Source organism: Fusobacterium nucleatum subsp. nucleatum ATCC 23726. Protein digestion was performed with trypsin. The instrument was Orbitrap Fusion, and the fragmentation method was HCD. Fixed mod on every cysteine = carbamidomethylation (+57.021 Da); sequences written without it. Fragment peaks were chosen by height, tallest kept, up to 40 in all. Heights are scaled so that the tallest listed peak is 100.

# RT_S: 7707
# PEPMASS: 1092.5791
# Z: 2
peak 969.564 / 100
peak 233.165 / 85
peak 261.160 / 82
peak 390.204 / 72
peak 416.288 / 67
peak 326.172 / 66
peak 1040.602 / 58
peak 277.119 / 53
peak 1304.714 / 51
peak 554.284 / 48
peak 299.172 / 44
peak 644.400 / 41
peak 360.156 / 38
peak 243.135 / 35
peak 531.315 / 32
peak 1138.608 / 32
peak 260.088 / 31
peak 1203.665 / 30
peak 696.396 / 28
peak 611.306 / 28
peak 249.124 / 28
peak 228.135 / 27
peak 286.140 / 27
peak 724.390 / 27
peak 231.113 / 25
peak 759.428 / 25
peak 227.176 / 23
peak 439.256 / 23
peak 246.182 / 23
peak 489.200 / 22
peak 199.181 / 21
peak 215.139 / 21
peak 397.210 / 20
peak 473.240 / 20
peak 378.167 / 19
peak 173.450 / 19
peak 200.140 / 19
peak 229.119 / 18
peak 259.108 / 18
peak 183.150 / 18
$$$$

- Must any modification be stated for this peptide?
  Nope.

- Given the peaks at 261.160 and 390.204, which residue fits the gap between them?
  Gap: 129.044 | Match: glutamate (E) | Residue mass: 129.043

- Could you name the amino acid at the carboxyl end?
  Lysine, K.

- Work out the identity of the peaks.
  246.182 [y2], 416.288 [y4], 531.315 [y5], 644.400 [y6], 759.428 [y7], 969.564 [y9], 1040.602 [y10], 1203.665 [y11], 1304.714 [y12], 261.160 [b2], 390.204 [b3], 233.165 [a2], 215.139 [int TI], 229.119 [int ID], 243.135 [int LE], 249.124 [int EF-28], 259.108 [int EF-18], 277.119 [int EF], 286.140 [int LDG], 326.172 [int PID], 360.156 [int FET-18], 378.167 [int FET], 397.210 [int APID], 439.256 [int PIDL], 554.284 [int PIDLD], 611.306 [int PIDLDG]

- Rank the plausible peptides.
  {"FLEFETITYAPIDLDGIVK": "99%"}

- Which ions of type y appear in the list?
  y2, y4, y5, y6, y7, y9, y10, y11 and y12.

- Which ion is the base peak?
  m/z 969.564 = y9; the last 9 residues (PIDLDGIVK), charge 1+.

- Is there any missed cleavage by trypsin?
  No.